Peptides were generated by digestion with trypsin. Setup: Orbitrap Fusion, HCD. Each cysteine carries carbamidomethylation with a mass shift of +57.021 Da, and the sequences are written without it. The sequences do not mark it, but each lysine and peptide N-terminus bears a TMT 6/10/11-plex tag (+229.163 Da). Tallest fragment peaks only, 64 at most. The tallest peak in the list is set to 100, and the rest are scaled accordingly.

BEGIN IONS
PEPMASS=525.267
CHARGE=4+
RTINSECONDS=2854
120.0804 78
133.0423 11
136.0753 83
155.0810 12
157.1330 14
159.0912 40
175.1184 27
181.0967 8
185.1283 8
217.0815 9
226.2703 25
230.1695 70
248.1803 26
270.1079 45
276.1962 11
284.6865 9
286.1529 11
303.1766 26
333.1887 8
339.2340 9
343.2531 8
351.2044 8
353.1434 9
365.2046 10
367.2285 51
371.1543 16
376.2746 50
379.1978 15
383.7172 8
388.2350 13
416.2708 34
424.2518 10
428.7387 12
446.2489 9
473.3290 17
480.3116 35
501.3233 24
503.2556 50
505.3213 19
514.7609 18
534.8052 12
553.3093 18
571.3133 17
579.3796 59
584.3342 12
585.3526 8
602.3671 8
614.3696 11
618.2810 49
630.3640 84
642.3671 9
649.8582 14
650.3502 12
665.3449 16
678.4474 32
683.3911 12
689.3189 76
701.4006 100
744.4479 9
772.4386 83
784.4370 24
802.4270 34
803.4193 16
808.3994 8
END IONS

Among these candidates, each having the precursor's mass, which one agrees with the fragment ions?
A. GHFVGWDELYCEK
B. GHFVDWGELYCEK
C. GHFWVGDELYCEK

C
Matched b and y ions: 6 for A, 6 for B and 8 for C.

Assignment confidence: 98%
Fragment assignments: 120.0804 is imm F, 133.0423 is imm C(cam), 136.0753 is imm Y, 159.0912 is imm W, 230.1695 is cleaved tag, 376.2746 is y(1), 379.1978 is b(4)^2, 424.2518 is b(2), 428.7387 is b(5)^2, 505.3213 is y(2), 514.7609 is b(7)^2, 553.3093 is b(3)-H2O, 571.3133 is b(3), 665.3449 is y(3)